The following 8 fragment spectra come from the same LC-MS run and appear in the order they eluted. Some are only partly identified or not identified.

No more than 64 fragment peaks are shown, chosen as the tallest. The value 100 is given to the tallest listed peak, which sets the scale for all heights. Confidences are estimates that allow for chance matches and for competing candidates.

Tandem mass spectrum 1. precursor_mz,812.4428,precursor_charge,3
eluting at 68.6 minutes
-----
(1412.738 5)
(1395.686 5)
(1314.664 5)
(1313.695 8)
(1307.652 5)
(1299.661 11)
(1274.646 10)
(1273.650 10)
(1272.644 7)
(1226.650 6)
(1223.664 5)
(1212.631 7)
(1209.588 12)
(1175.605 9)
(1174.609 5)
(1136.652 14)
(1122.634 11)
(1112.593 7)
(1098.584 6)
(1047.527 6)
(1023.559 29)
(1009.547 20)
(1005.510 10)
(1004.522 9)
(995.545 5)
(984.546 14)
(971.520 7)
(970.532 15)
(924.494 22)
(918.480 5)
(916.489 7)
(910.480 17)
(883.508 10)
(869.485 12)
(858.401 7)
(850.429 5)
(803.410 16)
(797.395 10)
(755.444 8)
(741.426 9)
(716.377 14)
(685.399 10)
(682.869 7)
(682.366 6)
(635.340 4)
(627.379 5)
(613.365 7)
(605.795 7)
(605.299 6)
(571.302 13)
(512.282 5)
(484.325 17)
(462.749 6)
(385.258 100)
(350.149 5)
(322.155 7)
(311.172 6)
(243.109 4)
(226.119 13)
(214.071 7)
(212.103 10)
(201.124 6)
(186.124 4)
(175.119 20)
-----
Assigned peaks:
  175.119 y_1+ +R
  385.258 y_3+ +PL
  484.325 y_4+ +V
  613.365 y_5+ +E
  741.426 y_6+ +Q
  869.485 y_7+ +Q
  970.532 y_8+ +T
  1098.584 y_9+ +Q
  1212.631 y_10+ +N
  1299.661 y_11+ +S
  1412.738 y_12+ +L
  571.302 b_4+
  924.494 b_7+ +PE(me)L
  462.749 b_7++
  1023.559 b_8+ +V
  512.282 b_8++
  1136.652 b_9+ +L
  1223.664 b_10+ +S
  201.124 LS internal
  243.109 NQ internal
Shortlist:
- RLDWPE(me)LVLSNQTQQEVPLR	weak, 50%

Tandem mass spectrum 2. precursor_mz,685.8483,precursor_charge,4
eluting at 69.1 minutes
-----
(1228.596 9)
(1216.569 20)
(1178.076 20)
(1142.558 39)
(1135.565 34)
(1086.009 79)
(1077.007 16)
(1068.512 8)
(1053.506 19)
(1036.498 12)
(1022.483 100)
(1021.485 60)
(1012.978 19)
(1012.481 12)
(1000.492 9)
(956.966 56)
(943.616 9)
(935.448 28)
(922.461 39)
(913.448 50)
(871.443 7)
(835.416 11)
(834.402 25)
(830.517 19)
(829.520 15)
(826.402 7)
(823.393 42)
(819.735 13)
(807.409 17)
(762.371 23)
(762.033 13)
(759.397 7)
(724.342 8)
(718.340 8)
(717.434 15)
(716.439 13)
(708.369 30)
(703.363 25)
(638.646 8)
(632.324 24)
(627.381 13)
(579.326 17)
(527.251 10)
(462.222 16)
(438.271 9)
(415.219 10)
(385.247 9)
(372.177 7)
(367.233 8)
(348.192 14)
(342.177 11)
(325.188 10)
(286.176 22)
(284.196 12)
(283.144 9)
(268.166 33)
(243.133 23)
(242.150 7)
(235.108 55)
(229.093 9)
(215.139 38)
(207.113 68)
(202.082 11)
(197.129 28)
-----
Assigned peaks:
  579.326 y_4+
  708.369 y_5+ +E
  823.393 y_6+ +D
  922.461 y_7+ +V
  1053.506 y_8+ +M
  527.251 y_8++
  1216.569 y_9+ +Y
  807.409 y_12++ +RIQ
  913.448 y_14++ +PD
  956.966 y_15++ +S
  1021.485 y_16++ +E
  1086.009 y_17++ +E
  724.342 y_17+++
  1142.558 y_18++ +L
  762.033 y_18+++
  1178.076 y_19++ +A
  1228.596 y_20++ +T
  284.196 b_3+ +AVI
  385.247 b_4+ +T
  1012.481 y_16-H2O++
  1012.978 y_16-NH3++
  1077.007 y_17-H2O++
  367.233 b_4-H2O+
  438.271 b_5-H2O+
  835.416 b_15-NH3++
  197.129 IT-H2O internal
  215.139 IT internal
  242.150 IQ internal
  243.133 LE internal
  268.166 ITA-H2O internal
  286.176 ITA internal
  372.177 LEE internal
  415.219 TALE internal
  762.371 y_18+++ isotope
Shortlist:
- AVITALEESPDRIQYMVDEFKER picked at isotope +1	very strong, 99%
Bonds covered: 14 of 22
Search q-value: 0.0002
Residues whose order the peaks leave open: A1-I3, P10-D11, R12-Q14, F20-R23

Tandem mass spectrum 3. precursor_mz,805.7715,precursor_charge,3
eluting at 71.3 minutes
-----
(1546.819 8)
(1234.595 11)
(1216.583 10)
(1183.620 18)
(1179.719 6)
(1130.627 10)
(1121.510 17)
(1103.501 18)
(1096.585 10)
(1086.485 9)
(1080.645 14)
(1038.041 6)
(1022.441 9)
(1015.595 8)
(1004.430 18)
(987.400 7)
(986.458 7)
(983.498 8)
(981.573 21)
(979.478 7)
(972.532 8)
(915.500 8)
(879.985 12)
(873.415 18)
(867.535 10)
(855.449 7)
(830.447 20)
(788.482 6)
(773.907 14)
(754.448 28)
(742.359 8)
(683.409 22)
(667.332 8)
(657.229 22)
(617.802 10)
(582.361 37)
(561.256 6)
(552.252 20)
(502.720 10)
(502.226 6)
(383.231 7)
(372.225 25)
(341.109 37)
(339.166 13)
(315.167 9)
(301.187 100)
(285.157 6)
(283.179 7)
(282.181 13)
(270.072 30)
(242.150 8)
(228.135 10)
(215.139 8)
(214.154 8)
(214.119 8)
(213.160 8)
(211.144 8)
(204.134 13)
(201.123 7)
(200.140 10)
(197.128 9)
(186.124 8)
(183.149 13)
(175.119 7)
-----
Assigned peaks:
  204.134 y_2+ +GK
  301.187 y_3+ +P
  372.225 y_4+ +A
  582.361 y_6+ +PI
  683.409 y_7+ +T
  754.448 y_8+ +A
  867.535 y_9+ +L
  981.573 y_10+ +N
  1080.645 y_11+ +V
  1179.719 y_12+ +V
  242.150 b_2+ +QL
  1022.441 b_9+
  1121.510 b_10+ +V
  1234.595 b_11+ +L
  186.124 y_2-H2O+
  283.179 y_3-H2O+
  339.166 b_3-NH3+
  502.226 b_4-NH3+
  1004.430 b_9-H2O+
  1103.501 b_10-H2O+
  1216.583 b_11-H2O+
  214.154 a_2+
  183.149 PI-CO internal
  200.140 LN-CO internal
  201.123 TV internal
  211.144 PI internal
  213.160 VL internal
  214.119 VN internal
  228.135 LN internal
  282.181 PIA internal
  383.231 LATP internal
Shortlist:
- QLNYSEEGTVLVVNLATPIAPGK picked at isotope +2	very strong, 99%
Bonds covered: 13 of 22
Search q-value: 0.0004
Residues whose order the peaks leave open: Q1-L2, N3-T9, P18-I19, G22-K23

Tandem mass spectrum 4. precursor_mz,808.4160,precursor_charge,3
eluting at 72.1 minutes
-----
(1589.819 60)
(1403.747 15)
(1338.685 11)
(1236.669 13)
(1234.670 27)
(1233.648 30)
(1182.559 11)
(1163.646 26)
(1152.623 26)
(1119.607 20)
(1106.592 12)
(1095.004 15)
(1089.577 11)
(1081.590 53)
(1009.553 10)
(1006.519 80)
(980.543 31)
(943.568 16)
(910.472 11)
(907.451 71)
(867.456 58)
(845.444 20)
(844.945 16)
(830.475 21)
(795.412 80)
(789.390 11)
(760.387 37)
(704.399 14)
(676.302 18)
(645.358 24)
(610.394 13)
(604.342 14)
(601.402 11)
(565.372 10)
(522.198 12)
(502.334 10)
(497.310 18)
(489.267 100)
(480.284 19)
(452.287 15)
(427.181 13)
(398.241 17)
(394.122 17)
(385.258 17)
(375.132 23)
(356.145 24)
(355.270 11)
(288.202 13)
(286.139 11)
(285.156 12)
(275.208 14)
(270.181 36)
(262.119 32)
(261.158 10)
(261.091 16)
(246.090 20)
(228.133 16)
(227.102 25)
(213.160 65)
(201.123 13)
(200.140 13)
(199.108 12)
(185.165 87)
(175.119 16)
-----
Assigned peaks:
  275.208 y_2+ +KK
  502.334 y_4+ +LN
  601.402 y_5+ +V
  830.475 y_7+ +ND
  1163.646 y_10+ +GYI
  1234.670 y_11+ +A
  1589.819 y_14+ +PEE
  795.412 y_14++
  844.945 y_15++ +V
  213.160 b_2+ +VL
  185.165 a_2+
  356.145 PEE internal
  375.132 NME internal
  427.181 PEEA internal
  522.198 FNME internal
  845.444 y_15++ isotope
Shortlist:
- VLFNMEVPEEAGYINDVLNKK picked at isotope +1	strong, 95%
Bonds covered: 9 of 20
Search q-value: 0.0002
Residues whose order the peaks leave open: V1-L2, F3-E6, P8-E10, G12-I14, N15-D16, L18-N19

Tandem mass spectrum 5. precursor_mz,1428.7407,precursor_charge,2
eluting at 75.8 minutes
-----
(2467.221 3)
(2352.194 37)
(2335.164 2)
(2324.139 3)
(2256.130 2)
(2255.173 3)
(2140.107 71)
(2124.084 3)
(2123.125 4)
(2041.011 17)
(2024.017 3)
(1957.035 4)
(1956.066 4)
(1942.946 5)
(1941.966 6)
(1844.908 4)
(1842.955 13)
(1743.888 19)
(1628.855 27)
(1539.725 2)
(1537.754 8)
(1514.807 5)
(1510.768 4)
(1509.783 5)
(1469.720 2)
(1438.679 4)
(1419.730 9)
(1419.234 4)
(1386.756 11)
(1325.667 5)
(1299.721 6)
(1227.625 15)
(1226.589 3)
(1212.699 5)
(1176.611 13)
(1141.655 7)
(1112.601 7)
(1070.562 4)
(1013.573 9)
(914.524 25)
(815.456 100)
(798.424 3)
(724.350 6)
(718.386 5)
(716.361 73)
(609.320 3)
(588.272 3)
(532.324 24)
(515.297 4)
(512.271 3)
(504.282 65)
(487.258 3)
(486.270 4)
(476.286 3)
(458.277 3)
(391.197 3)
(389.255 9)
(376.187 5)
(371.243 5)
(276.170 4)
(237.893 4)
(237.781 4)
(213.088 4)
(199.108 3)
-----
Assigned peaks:
  532.324 y_4+
  815.456 y_6+ +PW
  914.524 y_7+ +V
  1141.655 y_9+ +QV
  1212.699 y_10+ +A
  1299.721 y_11+ +S
  1386.756 y_12+ +S
  1514.807 y_13+ +Q
  1628.855 y_14+ +N
  1743.888 y_15+ +D
  1842.955 y_16+ +V
  2140.107 y_19+ +PSL
  1070.562 y_19++
  2255.173 y_20+ +D
  2352.194 y_21+ +P
  1176.611 y_21++
  2467.221 y_22+ +D
  276.170 b_2+ +KF
  389.255 b_3+ +I
  504.282 b_4+ +D
  716.361 b_6+ +PD
  1112.601 b_10+
  1227.625 b_11+ +D
  1469.720 b_13+ +NQ
  1941.966 b_18+
  2041.011 b_19+ +V
  2324.139 b_21+ +PW
  515.297 y_4-NH3+
  798.424 y_6-NH3+
  2335.164 y_21-NH3+
  371.243 b_3-H2O+
  486.270 b_4-H2O+
  487.258 b_4-NH3+
  1539.725 b_14-NH3+
  2024.017 b_19-NH3+
  476.286 a_4+
  1419.234 prec-H2O++
  1419.730 prec-NH3++
  213.088 DP internal
  376.187 FID internal
  512.271 PSLVD internal
  609.320 PDPSLV internal
Shortlist:
- KFIDPDPSLVDNQSSAQVVPWPFIR picked at isotope +1	very strong, 99%
Bonds covered: 16 of 24
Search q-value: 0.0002
Residues whose order the peaks leave open: K1-F2, P7-L9, Q17-V18, P20-W21, P22-R25

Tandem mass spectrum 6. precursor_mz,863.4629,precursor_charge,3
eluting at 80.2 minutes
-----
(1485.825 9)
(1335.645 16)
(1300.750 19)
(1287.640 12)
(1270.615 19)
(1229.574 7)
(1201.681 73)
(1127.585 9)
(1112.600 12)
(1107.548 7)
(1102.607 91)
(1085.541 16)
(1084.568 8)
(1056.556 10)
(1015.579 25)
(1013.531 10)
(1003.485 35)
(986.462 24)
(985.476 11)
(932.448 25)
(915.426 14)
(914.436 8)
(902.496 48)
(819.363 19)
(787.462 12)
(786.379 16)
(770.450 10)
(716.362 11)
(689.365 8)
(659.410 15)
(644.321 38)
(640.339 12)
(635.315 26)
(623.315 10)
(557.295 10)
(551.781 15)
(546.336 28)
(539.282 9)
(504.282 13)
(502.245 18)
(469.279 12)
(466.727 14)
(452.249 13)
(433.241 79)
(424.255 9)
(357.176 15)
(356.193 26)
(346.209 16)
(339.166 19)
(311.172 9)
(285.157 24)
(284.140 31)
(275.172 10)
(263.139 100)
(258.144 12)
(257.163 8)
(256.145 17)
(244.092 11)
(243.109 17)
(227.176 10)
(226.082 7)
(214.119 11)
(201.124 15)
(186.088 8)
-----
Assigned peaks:
  275.172 y_2+ +QK
  346.209 y_3+ +A
  433.241 y_4+ +S
  659.410 y_6+ +IL
  787.462 y_7+ +Q
  902.496 y_8+ +D
  1015.579 y_9+ +I
  1102.607 y_10+ +S
  1201.681 y_11+ +V
  1300.750 y_12+ +V
  1485.825 y_14+ +NA
  243.109 b_2+ +QN
  356.193 b_3+ +L
  469.279 b_4+ +L
  640.339 b_6+ +GN
  932.448 b_8+ +YE
  1003.485 b_9+ +A
  1287.640 b_12+ +VNA
  257.163 y_2-H2O+
  258.144 y_2-NH3+
  226.082 b_2-NH3+
  339.166 b_3-NH3+
  452.249 b_4-NH3+
  623.315 b_6-NH3+
  786.379 b_7-NH3+
  914.436 b_8-H2O+
  915.426 b_8-NH3+
  985.476 b_9-H2O+
  986.462 b_9-NH3+
  1270.615 b_12-NH3+
  186.088 NA internal
  201.124 SI internal
  214.119 VN internal
  227.176 LL internal
  244.092 DQ internal
  285.157 LGN internal
  357.176 IDQ internal
Shortlist:
- QNLLGNYEAVNAVVSIDQILSAQK picked at isotope +1	very strong, 99%
Bonds covered: 17 of 23
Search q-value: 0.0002
Residues whose order the peaks leave open: Q1-N2, G5-N6, Y7-E8, N11-A12, Q23-K24

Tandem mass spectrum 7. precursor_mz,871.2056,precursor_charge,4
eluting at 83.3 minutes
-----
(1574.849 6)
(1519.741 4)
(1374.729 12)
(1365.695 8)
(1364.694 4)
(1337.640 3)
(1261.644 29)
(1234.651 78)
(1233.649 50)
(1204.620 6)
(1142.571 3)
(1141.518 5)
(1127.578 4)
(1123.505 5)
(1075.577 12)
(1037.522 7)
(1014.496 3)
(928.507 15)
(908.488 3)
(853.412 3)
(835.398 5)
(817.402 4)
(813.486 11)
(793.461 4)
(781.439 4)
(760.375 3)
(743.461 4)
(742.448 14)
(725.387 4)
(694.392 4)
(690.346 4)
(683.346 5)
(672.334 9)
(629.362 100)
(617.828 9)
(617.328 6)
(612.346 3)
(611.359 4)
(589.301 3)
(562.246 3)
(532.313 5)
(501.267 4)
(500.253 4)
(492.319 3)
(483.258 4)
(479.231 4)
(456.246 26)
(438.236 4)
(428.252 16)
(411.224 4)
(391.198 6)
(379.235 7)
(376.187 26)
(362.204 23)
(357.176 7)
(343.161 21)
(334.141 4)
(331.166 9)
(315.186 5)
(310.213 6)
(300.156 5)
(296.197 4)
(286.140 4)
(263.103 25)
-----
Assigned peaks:
  362.204 y_3+ +SQK
  532.313 y_5+ +GI
  629.362 y_6+ +P
  315.186 y_6++
  742.448 y_7+ +L
  813.486 y_8+ +A
  928.507 y_9+ +D
  1075.577 y_10+ +F
  1204.620 y_11+ +E
  1261.644 y_12+ +G
  1374.729 y_13+ +L
  1574.849 y_15+ +SI
  343.161 b_4+
  456.246 b_5+ +I
  725.387 b_8+ +PTA
  611.359 y_6-H2O+
  612.346 y_6-NH3+
  438.236 b_5-H2O+
  1127.578 b_12-H2O+
  428.252 a_5+
  263.103 FD internal
  286.140 VAD internal
  300.156 ADI internal
  310.213 PVI internal
  334.141 GEF internal
  391.198 AFTA internal
  483.258 PGISQ internal
  589.301 PTAFTA internal
Shortlist:
- GVADIPTAFTATYGSGSPVISILGEFDALPGISQK picked at isotope +2	strong, 90%
Bonds covered: 14 of 34
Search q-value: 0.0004
Residues whose order the peaks leave open: G1-D4, P6-A8, F9-I20, S21-I22, G31-I32, S33-K35

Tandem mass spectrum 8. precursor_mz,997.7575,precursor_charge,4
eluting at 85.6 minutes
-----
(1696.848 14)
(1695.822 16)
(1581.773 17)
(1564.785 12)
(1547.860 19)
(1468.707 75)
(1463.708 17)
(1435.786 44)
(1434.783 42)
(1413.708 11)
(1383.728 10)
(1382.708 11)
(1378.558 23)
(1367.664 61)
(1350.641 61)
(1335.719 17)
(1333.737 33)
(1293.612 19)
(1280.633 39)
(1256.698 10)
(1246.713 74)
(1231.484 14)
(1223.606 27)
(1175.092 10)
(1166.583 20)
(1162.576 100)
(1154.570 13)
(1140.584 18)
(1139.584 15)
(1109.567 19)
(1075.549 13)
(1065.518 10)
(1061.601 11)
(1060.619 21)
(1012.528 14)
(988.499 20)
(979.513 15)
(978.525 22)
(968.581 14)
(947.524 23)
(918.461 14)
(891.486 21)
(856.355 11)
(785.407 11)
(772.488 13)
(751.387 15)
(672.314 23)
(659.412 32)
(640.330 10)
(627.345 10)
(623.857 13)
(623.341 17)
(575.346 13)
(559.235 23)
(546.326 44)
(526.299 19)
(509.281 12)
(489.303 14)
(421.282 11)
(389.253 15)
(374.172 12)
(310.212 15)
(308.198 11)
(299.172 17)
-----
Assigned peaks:
  489.303 y_4+
  546.326 y_5+ +G
  659.412 y_6+ +L
  772.488 y_7+ +L
  1246.713 y_11+
  623.857 y_11++
  1333.737 y_12+ +S
  1434.783 y_13+ +T
  1547.860 y_14+ +I
  1231.484 b_10+
  1378.558 b_11+ +F
  374.172 b_3-H2O+
  308.198 PPL internal
  310.212 PVL internal
  421.282 PPLL internal
  623.341 PPLLSD internal
  1435.786 y_13+ isotope
Shortlist:
- YDISTFEMEDFPPLLSDAGPVLITSPFETLLGTQIK picked at isotope +3	strong, 90%
Bonds covered: 10 of 35
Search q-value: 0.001
Residues whose order the peaks leave open: Y1-D10, P12-L22, P26-T29, T33-K36

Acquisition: Derived from Maribacter sp. MAR_2009_72. Conditions of this sample: strain: MAR_2009_72 (DSM 29384); material: cells; medium: HaHa_100V with 0.3 g/L casamino acids; treatment: galactose; dose: 2 g/L; time: harvest at OD600 0.25. Proteins were digested with trypsin. Instrument used: Q Exactive HF. Fragmentation used: HCD.